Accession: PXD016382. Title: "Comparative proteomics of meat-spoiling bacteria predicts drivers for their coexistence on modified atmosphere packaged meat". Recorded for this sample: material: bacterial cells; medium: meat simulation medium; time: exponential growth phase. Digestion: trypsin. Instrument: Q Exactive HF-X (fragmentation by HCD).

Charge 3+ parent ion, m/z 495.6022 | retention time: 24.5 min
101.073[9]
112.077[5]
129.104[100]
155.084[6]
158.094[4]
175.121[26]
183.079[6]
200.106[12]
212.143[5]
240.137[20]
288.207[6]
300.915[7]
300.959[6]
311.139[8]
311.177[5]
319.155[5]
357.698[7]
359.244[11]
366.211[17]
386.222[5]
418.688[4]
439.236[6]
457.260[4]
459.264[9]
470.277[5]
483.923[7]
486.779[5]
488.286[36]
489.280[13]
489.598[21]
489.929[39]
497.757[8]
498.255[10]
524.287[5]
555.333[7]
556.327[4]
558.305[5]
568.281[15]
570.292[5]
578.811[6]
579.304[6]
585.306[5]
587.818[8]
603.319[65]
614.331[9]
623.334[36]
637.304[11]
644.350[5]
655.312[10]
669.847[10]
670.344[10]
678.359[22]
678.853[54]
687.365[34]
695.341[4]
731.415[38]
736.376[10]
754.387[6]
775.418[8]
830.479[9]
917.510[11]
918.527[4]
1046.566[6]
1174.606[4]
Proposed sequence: KQ(-17.03)AQESVKDEAIR - moderate, 70%
Measured neutral mass: 1483.785 Da
Annotation: imm. Q = 101.073 | internal Q(-17.03)A-CO = 155.084 | y(1)-NH3 = 158.094 | y(1) = 175.121 | internal Q(-17.03)A = 183.079 | internal AQ = 200.106 | a(2) = 212.143 | b(2) = 240.137 | y(2) = 288.207 | internal Q(-17.03)AQ = 311.139 | b(3) = 311.177 | b(6)-H2O 2+ = 319.155 | y(6)-NH3 2+ = 357.698 | y(3) = 359.244 | y(6) 2+ = 366.211 | b(4) = 439.236 | y(8) 2+ = 459.264 | y(4)-H2O = 470.277 | y(4) = 488.286 | precursor-H2O 3+ = 489.598 | precursor-NH3 3+ = 489.929 | b(5) = 568.281 | y(10)-H2O 2+ = 578.811 | y(10)-NH3 2+ = 579.304 | y(5)-H2O = 585.306 | y(10) 2+ = 587.818 | y(5) = 603.319 | y(11)-H2O 2+ = 614.331 | y(11) 2+ = 623.334 | b(6)-H2O = 637.304 | b(6) = 655.312 | y(12)-H2O 2+ = 669.847 | y(12)-NH3 2+ = 670.344 | y(12) 2+ = 678.853 | y(6) = 731.415 | b(7)-H2O = 736.376 | b(7) = 754.387 | y(7) = 830.479 | y(8) = 917.510 | y(9) = 1046.566 | y(10) = 1174.606